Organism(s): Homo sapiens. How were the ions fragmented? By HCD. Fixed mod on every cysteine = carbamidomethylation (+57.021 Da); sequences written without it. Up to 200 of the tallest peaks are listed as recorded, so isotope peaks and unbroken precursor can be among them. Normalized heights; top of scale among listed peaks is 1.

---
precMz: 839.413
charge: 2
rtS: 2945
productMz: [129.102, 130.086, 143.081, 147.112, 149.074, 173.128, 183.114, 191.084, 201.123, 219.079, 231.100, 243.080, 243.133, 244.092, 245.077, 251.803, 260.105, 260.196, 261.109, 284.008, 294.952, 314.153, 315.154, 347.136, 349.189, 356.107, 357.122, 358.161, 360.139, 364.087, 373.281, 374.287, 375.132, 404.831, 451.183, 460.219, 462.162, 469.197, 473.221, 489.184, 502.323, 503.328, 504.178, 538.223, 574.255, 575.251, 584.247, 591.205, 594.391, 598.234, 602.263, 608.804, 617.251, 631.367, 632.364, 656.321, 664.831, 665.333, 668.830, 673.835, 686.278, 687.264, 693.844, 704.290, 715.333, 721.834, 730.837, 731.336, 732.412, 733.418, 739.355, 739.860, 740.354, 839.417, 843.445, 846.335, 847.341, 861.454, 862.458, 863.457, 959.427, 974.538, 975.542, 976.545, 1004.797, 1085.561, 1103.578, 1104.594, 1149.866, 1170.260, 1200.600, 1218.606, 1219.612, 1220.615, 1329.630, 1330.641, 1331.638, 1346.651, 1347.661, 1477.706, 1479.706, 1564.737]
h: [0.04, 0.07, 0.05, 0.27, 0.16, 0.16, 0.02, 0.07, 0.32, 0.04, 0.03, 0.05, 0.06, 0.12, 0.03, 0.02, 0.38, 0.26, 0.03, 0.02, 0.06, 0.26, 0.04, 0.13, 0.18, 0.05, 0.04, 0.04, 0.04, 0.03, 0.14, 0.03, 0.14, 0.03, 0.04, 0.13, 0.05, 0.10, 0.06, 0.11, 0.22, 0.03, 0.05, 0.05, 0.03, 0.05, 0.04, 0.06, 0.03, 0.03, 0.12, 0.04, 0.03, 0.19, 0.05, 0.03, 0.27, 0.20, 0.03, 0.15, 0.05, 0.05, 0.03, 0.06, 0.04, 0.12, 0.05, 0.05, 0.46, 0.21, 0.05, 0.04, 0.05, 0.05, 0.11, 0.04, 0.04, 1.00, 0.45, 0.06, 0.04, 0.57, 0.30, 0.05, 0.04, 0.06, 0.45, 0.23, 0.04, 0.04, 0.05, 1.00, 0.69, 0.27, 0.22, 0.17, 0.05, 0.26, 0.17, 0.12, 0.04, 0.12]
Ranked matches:
  LSMQDEIETEEIIK, 0.99
PTMs: none
Molecular formula: C71H120N16O28S
Explained intensity: 81%
Backbone bonds with an ion: 13 of 13
Taxon: Homo sapiens
Residues the ladder does not order: none
Identified fragments: 861.454 y7, 1218.606 y10, 1219.612 y10 isotope, 974.538 y8, 732.412 y6, 1103.578 y9, 862.458 y7 isotope, 260.105 internal MQ, 201.123 b2, 975.542 y8 isotope, 147.112 y1, 664.831 y11-18^2, 1220.615 y10 2nd isotope, 260.196 y2, 314.153 b3-18, 1329.630 y11-17, 502.323 y4, 733.418 y6 isotope, 665.333 y11-18^2 isotope, 631.367 y5, 1330.641 y11-17 isotope, 173.128 a2, 673.835 y11^2, 373.281 y3, 375.132 internal MQD, 460.219 b4, 347.136 internal SMQ, 244.092 internal QD, 1564.737 y13, 1477.706 y12, 489.184 internal ETEE, 843.445 y7-18, 130.086 y1-17, 191.084 internal SM-28, 1085.561 y9-18, 704.290 b6, 473.221 internal EIET, 863.457 y7 2nd isotope, 243.133 internal EI, 1200.600 y10-18, 575.251 b5, 504.178 internal MQDE, 739.355 y12^2, 462.162 internal SMQD, 686.278 b6-18, 839.417 precursor^2, 687.264 b6-17, 730.837 y12-17^2, 976.545 y8 2nd isotope, 1331.638 y11-17 2nd isotope, 731.336 y12-17^2 isotope, 219.079 internal SM, 315.154 b3-18 isotope, 360.139 internal ETE, 739.860 y12^2 isotope, 129.102 y1-18, 358.161 internal DEI, 261.109 internal MQ isotope, 503.328 y4 isotope, 374.287 y3 isotope, 245.077 internal DE, 183.114 b2-18